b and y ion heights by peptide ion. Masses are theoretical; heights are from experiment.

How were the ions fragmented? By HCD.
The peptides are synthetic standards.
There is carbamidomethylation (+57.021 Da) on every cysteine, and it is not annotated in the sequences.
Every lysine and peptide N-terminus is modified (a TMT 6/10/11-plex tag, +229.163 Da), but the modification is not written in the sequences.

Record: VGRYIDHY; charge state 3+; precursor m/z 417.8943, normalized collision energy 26
    182.081 19 (y(1))
    271.684 3 (b(3)++)
    319.140 3 (y(2))
    329.239 1 (b(1))
    353.216 1 (b(4)++)
    409.758 2 (b(5)++)
    434.167 2 (y(3))
    467.271 100 (b(6)++)
    535.801 32 (b(7)++)
    547.251 1 (y(4))
    710.314 1 (y(5))
    933.536 1 (b(6))

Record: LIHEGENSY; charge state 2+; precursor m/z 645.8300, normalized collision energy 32
    182.081 13 (y(1))
    269.113 11 (y(2))
    343.254 46 (b(1))
    361.724 39 (b(4)++)
    390.234 54 (b(5)++)
    454.756 59 (b(6)++)
    456.338 100 (b(2))
    511.777 45 (b(7)++)
    555.293 25 (b(8)++)
    593.397 68 (b(3))
    722.440 31 (b(4))
    779.461 16 (b(5))
    835.322 3 (y(7))
    908.504 20 (b(6))
    1022.547 7 (b(7))

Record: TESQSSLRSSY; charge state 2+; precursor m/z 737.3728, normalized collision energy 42
    182.081 46 (y(1))
    269.113 18 (y(2))
    331.218 54 (b(1))
    460.260 81 (b(2))
    512.246 14 (y(4))
    547.292 73 (b(3))
    559.804 28 (b(8)++)
    603.320 8 (b(9)++)
    625.330 22 (y(5))
    646.836 15 (b(10)++)
    675.351 100 (b(4))
    712.362 17 (y(6))
    762.383 86 (b(5))
    799.394 26 (y(7))
    849.415 97 (b(6))
    927.453 18 (y(8))
    962.499 40 (b(7))
    1014.485 79 (y(9))
    1143.528 36 (y(10))